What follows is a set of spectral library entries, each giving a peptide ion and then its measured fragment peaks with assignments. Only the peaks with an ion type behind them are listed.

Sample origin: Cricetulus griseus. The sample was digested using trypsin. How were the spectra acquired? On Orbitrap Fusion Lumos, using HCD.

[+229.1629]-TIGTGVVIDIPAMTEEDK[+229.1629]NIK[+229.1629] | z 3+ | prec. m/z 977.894
169.097, 5.83 internal PA
230.170, 100.00 cleaved tag
303.223, 11.19 a1
315.166, 5.28 internal GTGV
328.187, 8.69 internal VID
331.218, 29.37 b1
376.276, 39.36 y1
416.307, 7.29 a2
444.302, 17.20 b2
480.834, 17.58 y4++
489.361, 7.57 y2
501.325, 10.89 b3
574.376, 6.23 a4
602.371, 11.93 b4
603.403, 7.80 y3
659.393, 40.82 b5
730.466, 16.14 a6
758.461, 54.20 b6
857.529, 35.30 b7
867.479, 10.08 y11++
867.981, 19.69 y11++ isotope
960.661, 13.82 y4
970.614, 7.01 b8
1075.687, 4.35 y5
1085.641, 49.90 b9
1198.724, 7.21 b10
1204.730, 4.75 y6
1434.820, 8.10 y8
1435.824, 8.58 y8 isotope
1733.950, 13.32 y11
1734.953, 20.13 y11 isotope
Posterior probability: 99%

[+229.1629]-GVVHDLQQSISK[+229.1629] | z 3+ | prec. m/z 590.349
201.124, 3.55 internal SI
230.170, 21.68 cleaved tag
242.150, 1.67 internal LQ
253.093, 7.20 internal HD
287.192, 2.07 b1
311.698, 23.52 b4++
358.266, 5.22 a2
369.211, 100.00 b5++
376.276, 13.18 y1
386.261, 16.32 b2
425.753, 13.55 b6++
451.269, 1.73 y6-H2O++
457.334, 5.98 a3
463.308, 37.62 y2
485.329, 48.24 b3
489.783, 10.99 b7++
553.812, 2.14 b8++
576.393, 14.43 y3
588.323, 2.43 b9-H2O++
594.393, 3.01 a4
622.388, 7.60 b4
645.414, 1.78 y4-H2O
663.424, 28.10 y4
737.415, 25.59 b5
773.472, 3.28 y5-H2O
774.457, 8.97 y5-NH3
791.483, 12.57 y5
822.505, 1.74 a6
850.499, 6.06 b6
902.515, 6.54 y6-NH3
919.542, 4.36 y6
950.557, 2.14 a7
978.558, 3.11 b7
1032.625, 1.70 y7
Posterior probability: 99%